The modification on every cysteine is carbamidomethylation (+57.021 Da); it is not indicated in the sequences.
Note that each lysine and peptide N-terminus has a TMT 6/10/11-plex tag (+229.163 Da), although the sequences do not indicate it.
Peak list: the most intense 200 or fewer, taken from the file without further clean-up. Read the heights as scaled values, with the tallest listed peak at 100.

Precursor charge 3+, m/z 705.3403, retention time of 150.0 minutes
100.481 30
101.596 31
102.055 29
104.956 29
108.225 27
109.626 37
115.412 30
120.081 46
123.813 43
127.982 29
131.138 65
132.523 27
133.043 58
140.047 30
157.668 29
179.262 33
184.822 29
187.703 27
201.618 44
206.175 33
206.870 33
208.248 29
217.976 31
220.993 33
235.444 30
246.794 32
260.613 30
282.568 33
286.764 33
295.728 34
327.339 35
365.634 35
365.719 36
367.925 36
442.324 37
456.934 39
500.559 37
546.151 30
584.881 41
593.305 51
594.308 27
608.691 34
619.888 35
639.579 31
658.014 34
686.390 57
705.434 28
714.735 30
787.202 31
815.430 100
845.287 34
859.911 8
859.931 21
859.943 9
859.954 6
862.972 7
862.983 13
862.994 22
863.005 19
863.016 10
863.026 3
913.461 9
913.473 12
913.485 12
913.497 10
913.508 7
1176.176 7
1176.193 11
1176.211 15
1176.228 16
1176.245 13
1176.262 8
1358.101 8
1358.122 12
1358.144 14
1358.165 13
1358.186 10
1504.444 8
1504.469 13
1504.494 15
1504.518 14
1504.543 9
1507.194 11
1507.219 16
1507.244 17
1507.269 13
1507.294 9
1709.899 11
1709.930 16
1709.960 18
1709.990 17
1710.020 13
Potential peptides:
#1 VIDEECLNDGFGYTPR - 0.90
Error: +0.1 ppm
Share of listed intensity explained: 20%
Cleavages seen: 4 of 15
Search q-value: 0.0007
Neutral mass: 2112.999 Da
Peak assignments:
102.055: E immonium
120.081: F immonium
131.138: reporter ion
133.043: C(cam) immonium
442.324: b2
593.305: y5
594.308: y5 isotope
686.390: b4
815.430: b5

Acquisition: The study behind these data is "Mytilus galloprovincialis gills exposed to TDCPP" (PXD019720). This sample is of Mytilus galloprovincialis origin. Sample details: run type: fraction series; material: gills; mixed conditions: control, solvent control (acetone) and TDCPP 10 µg/L at 7 and 28 days; extract: high pH reversed-phase peptide fraction; fraction: fraction 3. Digest: trypsin. Instrument used: LTQ Orbitrap Elite.